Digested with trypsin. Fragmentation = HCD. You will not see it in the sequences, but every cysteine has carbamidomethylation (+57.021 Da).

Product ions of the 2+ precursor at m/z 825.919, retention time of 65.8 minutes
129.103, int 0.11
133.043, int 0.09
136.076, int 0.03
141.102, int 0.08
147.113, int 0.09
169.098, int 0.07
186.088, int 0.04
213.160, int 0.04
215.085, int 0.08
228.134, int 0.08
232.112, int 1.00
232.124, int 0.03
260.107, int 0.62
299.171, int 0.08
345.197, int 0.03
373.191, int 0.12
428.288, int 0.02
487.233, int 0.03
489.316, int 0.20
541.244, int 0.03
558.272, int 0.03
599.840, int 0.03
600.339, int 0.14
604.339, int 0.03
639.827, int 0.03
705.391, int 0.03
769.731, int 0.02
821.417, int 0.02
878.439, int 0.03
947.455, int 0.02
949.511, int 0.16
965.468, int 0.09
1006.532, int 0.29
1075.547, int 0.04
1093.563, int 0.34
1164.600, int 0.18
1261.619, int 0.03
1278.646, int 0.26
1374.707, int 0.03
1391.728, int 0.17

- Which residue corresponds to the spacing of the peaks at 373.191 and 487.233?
  The residue mass of asparagine (N) is 114.043, which matches the gap of 114.042.

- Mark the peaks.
  147.113 -> y1+ +K, 489.316 -> y4+ +SVR, 604.339 -> y5+ +D, 705.391 -> y6+ +T, 949.511 -> y8+ +PF, 1006.532 -> y9+ +G, 1093.563 -> y10+ +S, 1164.600 -> y11+ +A, 1278.646 -> y12+ +N, 639.827 -> y12++, 1391.728 -> y13+ +I, 260.107 -> b2+ +CV, 373.191 -> b3+ +I, 487.233 -> b4+ +N, 558.272 -> b5+ +A, 129.103 -> y1-H2O+, 1075.547 -> y10-H2O+, 1261.619 -> y12-NH3+, 1374.707 -> y13-NH3+, 541.244 -> b5-NH3+, 133.043 -> a1+, 232.112 -> a2+, 345.197 -> a3+, 186.088 -> int NA, 213.160 -> int VI, 228.134 -> int IN, 299.171 -> int INA

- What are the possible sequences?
  #1 CVINASGPFTDSVRK, almost certain, 99%

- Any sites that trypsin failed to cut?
  No cut occurred after R14, so the count is 1.